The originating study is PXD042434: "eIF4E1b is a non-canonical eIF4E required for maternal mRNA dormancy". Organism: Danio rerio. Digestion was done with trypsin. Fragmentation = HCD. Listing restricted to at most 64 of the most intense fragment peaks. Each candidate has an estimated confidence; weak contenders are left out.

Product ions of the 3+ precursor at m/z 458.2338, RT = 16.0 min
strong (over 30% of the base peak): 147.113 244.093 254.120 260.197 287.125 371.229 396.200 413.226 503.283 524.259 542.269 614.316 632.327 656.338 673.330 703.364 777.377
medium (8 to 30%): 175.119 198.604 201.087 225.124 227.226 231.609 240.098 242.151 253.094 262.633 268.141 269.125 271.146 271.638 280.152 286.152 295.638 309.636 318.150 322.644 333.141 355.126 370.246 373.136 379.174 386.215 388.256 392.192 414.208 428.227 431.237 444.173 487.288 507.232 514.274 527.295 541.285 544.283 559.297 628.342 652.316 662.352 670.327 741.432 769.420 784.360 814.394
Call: ERQQQAEDQLK
Est. probability: 0.99
Modified residues: none; Theoretical neutral mass: 1371.6743 Da; Mass error: +3.9 ppm; Bonds covered: 9 of 10; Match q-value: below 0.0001; Protein's organism: Danio rerio; Order not fixed by the main ion series: E1-R2
Interpreted peaks:
147.113 → y1
198.604 → b3-H2O²⁺
201.087 → int(AE)
242.151 → int(QL)
244.093 → int(DQ)
260.197 → y2
262.633 → b4-H2O²⁺
268.141 → b2-H2O
269.125 → b2-NH3
271.638 → b4²⁺
286.152 → b2
355.126 → int(EDQ-H2O)
370.246 → y3-H2O
371.229 → y3-NH3
373.136 → int(EDQ)
386.215 → a3
388.256 → y3
396.200 → b3-H2O
413.226 → int(RQQ)
414.208 → b3
444.173 → int(QAED)
503.283 → y4
514.274 → a4
524.259 → b4-H2O
541.285 → int(RQQQ)
542.269 → b4
614.316 → y5-H2O
632.327 → y5
652.316 → b5-H2O
670.327 → b5
703.364 → y6
814.394 → y7-NH3